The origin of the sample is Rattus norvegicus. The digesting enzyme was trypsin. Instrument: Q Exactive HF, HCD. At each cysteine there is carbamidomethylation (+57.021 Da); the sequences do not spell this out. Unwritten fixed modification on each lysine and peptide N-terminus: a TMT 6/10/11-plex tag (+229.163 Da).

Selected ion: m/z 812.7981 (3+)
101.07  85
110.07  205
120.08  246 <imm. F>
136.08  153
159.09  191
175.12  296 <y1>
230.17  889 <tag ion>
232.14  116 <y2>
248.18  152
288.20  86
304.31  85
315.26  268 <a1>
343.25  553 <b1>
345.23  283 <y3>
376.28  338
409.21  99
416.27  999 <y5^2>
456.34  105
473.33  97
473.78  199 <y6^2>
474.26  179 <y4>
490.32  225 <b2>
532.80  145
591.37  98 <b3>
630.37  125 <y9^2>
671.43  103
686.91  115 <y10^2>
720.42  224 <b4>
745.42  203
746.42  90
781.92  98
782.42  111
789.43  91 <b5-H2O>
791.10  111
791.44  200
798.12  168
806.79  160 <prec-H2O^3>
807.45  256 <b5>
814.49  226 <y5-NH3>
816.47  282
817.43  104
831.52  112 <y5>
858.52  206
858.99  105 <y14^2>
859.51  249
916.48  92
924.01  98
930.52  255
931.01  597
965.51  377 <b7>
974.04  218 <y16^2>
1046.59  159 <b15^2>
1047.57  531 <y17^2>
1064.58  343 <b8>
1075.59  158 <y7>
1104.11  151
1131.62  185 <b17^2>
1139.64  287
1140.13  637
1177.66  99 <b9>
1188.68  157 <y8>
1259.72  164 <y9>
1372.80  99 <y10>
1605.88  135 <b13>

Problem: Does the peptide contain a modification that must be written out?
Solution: None to report.

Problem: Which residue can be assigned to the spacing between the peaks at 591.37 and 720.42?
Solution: Taking the difference yields 129.05, in agreement with glutamate (E), residue mass 129.04.

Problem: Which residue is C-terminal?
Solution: Arginine (R).

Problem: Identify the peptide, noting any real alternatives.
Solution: LFTESTGVLALEDKELGR
Est. probability: 99%

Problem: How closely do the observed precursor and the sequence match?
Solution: We calculate m/z 812.7965, so the error is +1.9 ppm.

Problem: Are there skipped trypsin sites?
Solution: 1 missed: after K14.

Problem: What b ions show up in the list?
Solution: b1, b2, b3, b4, b5, b7, b8, b9, b13, b15 and b17.